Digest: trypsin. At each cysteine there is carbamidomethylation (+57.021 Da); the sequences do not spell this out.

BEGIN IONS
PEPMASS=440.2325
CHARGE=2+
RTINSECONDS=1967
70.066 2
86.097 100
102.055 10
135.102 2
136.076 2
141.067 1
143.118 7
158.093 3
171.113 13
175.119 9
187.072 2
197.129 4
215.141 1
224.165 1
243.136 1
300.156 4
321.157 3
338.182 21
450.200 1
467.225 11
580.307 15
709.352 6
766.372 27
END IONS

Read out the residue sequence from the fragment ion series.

For precursor m/z 440.2325 and charge 2+: neutral mass 878.450 Da.

Reading from the C-terminal end, the y series starts at water plus a proton (19.018):
y1 175.119: +156.101 = R
y2 338.182: +163.063 = Y
y3 467.225: +129.043 = E
y4 580.307: +113.082 = L/I
y5 709.352: +129.045 = E
y6 766.372: +57.020 = G
Difference between MH+ and the last y ion: 113.09 = L/I

For the b series, read from the N-terminus and start from a proton (1.007):
b2 171.113: +170.106 = a gap that may be A + V, or G + L/I (this step gives no order)
b3 300.156: +129.043 = E

We match the spectrum to LGEIEYR, calculated mass 878.450 Da. These steps cannot tell L from I.

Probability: 0.99
Explained peaks:
ion	m/z
imm L/I	86.097
imm E	102.055
imm Y	136.076
a2	143.118
y1-NH3	158.093
b2	171.113
y1	175.119
internal GE	187.072
internal EI-CO	215.141
internal EI	243.136
b3	300.156
y2-NH3	321.157
y2	338.182
y3-NH3	450.200
y3	467.225
y4	580.307
y5	709.352
y6	766.372